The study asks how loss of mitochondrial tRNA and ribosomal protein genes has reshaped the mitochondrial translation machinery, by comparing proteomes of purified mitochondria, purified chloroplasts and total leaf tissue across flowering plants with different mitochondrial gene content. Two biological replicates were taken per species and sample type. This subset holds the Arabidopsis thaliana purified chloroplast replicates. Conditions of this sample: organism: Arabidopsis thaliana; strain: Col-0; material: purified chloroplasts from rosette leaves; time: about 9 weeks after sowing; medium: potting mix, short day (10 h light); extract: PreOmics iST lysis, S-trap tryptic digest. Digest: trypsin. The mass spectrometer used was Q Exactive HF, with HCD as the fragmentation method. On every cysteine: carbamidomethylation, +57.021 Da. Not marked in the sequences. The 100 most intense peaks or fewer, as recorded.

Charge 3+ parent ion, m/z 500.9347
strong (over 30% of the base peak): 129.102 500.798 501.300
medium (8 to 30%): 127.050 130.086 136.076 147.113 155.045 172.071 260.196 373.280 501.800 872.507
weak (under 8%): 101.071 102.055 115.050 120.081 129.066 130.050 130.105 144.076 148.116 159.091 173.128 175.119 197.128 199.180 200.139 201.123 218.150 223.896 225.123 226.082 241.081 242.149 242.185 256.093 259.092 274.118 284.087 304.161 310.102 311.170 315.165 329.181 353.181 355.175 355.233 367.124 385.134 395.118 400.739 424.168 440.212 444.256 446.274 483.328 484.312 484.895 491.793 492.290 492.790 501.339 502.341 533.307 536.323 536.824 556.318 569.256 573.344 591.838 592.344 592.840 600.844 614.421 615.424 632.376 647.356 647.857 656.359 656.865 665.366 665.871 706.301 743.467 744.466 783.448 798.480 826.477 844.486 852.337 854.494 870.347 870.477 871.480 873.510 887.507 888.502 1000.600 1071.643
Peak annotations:
mz,ion
147.113,y1
260.196,y2
373.280,y3
614.421,y5
743.467,y6
872.507,y7
1000.600,y8
1071.643,y9
536.323,y9²⁺
600.844,y10²⁺
665.366,y11²⁺
172.071,b2
129.102,y1-H2O
130.086,y1-NH3
242.185,y2-H2O
483.328,y4-H2O
484.312,y4-NH3
854.494,y7-H2O
591.838,y10-H2O²⁺
656.359,y11-H2O²⁺
155.045,b2-NH3
284.087,b3-NH3
870.347,b8-NH3
144.076,a2
311.170,internal EAK-H2O
329.181,internal EAK
355.233,internal LQL
101.071,imm. Q
102.055,imm. E
130.105,y1-H2O isotope
148.116,y1 isotope
536.824,y9²⁺ isotope
592.344,y10-H2O²⁺ isotope
592.840,y10-H2O²⁺ 2nd isotope
615.424,y5 isotope
656.865,y11-H2O²⁺ isotope
665.871,y11²⁺ isotope
744.466,y6 isotope
873.510,y7 isotope
Possible sequences:
1. GNEEAKEELQLLK [99%]
Modified residues: none; Chemical formula: C64H109N17O24; Mass error: -0.6 ppm; Share of listed intensity explained: 42%; Stretches of unproven order: G1-N2, L9-Q10